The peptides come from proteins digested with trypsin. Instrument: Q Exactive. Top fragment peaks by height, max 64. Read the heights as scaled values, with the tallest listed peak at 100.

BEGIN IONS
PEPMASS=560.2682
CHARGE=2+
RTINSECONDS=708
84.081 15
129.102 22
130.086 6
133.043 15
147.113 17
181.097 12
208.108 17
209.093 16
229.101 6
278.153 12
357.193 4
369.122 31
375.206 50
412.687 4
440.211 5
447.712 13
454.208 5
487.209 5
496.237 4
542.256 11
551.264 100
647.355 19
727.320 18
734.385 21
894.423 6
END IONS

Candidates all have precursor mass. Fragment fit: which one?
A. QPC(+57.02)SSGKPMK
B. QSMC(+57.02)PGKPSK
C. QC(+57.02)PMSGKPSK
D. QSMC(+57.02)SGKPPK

Pick A, QPC(+57.02)SSGKPMK.

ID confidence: 99%
Fragment assignments:
immonium K-NH3	84.081
y1-H2O	129.102
y1-NH3	130.086
immonium C(cam)	133.043
y1	147.113
b2-H2O	208.108
b2-NH3	209.093
int(PM)	229.101
y2	278.153
y3-H2O	357.193
b3-NH3	369.122
y3	375.206
b8-H2O^2	412.687
y8^2	447.712
y9^2	496.237
precursor-H2O^2	551.264
y6	647.355
b7-H2O	727.320
y7	734.385
y8	894.423